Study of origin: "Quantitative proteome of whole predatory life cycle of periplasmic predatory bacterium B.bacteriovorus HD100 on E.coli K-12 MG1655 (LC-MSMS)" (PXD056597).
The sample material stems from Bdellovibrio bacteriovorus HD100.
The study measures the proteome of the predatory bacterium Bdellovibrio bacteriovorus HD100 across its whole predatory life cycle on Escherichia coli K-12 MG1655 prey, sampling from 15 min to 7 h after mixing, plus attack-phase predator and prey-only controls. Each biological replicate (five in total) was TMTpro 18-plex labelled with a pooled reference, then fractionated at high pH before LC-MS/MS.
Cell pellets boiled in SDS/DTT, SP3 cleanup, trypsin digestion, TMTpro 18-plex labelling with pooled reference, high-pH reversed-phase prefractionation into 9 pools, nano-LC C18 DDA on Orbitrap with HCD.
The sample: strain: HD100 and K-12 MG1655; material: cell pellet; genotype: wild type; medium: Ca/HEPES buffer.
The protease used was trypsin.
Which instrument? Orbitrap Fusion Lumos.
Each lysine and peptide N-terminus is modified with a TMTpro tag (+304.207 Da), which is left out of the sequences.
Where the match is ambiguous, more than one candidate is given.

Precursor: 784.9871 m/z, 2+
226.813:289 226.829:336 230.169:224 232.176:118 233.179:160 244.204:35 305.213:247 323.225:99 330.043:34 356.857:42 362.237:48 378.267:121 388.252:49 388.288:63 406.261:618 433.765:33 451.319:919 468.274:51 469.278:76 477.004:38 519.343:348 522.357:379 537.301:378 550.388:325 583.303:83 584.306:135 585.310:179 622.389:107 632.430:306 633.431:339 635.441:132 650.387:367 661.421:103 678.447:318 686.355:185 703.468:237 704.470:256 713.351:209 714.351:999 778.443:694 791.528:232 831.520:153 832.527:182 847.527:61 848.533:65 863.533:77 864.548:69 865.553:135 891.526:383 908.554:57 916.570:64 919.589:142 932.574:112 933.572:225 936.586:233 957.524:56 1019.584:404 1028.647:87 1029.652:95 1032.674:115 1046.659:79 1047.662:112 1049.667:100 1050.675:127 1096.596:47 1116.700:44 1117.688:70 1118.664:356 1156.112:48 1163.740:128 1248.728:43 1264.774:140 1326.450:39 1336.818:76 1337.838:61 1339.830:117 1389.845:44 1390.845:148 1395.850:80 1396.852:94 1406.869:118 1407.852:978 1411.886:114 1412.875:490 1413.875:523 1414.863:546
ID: TMLQIQVK
Certainty: 99%
PTMs: only the fixed ones; Chemical formula: C58[13C]14H127N13[15N]4O18S; Monoisotopic mass: 1567.9617 Da; Mass error: -1.3 ppm; Source protein: Sensory/regulatory protein RpfC (Bd3430, Q6MHV5); Species: Bdellovibrio bacteriovorus; Measured neutral mass: 1567.960 Da; Stretches of unproven order: none
Interpreted peaks:
y1 451.319
b4 778.443
b1 406.261
b6 1019.584
b5 891.526
b2 537.301
b3 650.387
b7 1118.664
y2 550.388
y3 678.447
whole tag 305.213
y4 791.528
y5 919.589
a1 378.267
y6 1032.674
a3 622.389
y3-NH3 661.421
a5 863.533
internal-QIQV 469.278
Probably co-isolated: TLLAQTIAK, 2+, precursor 784.01. Ions: b2 519.343, y2 522.357, b3 632.430, y3 635.441, b4 703.468, b5 831.520, y5 864.548, b6 932.574, b8 1116.700